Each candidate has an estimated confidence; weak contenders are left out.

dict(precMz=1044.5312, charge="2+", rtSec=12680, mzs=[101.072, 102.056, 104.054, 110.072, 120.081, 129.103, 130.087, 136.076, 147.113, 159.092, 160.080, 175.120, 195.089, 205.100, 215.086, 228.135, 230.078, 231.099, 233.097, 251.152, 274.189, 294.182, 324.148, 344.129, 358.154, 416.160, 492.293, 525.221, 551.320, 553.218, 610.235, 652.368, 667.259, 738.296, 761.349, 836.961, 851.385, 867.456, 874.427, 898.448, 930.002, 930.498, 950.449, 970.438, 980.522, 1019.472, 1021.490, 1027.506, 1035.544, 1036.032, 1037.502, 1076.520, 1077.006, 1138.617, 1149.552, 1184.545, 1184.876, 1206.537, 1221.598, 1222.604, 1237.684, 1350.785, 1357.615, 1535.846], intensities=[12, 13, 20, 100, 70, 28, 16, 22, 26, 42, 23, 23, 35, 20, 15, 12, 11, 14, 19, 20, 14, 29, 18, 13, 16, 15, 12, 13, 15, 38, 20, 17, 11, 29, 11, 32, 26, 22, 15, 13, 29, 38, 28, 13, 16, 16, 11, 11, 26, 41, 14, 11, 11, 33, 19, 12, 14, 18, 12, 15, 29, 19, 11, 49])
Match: NDWHGGAIVSALSQTGSLFK
Match confidence: 0.99
Modified residues: none
Chemical formula: C93H142N26O29
Share of listed intensity explained: 68%
Cleavages seen: 13 of 19
Protein match: Small ribosomal subunit protein mS29 (DAP3, P51398)
Species: Homo sapiens
Peak assignments: 101.072 -> immonium Q | 110.072 -> immonium H | 120.081 -> immonium F | 129.103 -> y_1-H2O | 130.087 -> y_1-NH3 | 147.113 -> y_1 | 159.092 -> immonium W | 195.089 -> internal-HG | 230.078 -> b_2 | 294.182 -> y_2 | 324.148 -> internal-WH | 416.160 -> b_3 | 525.221 -> a_4 | 551.320 -> y_5 | 553.218 -> b_4 | 610.235 -> b_5 | 652.368 -> y_6 | 667.259 -> b_6 | 738.296 -> b_7 | 836.961 -> y_17²⁺ | 851.385 -> b_8 | 867.456 -> y_8 | 930.002 -> y_18²⁺ | 930.498 -> y_18²⁺ isotope | 950.449 -> b_9 | 1019.472 -> b_10-H2O | 1035.544 -> precursor-H2O²⁺ | 1036.032 -> precursor-NH3²⁺ | 1138.617 -> y_11 | 1221.598 -> b_12 | 1222.604 -> b_12 isotope | 1237.684 -> y_12 | 1350.785 -> y_13 | 1535.846 -> y_16

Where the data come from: Species: Homo sapiens. Conditions of this sample: material: cells; extract: HLA class I bound peptides (immunoprecipitation); fraction: SCX fraction 3. Fragmentation was carried out by HCD.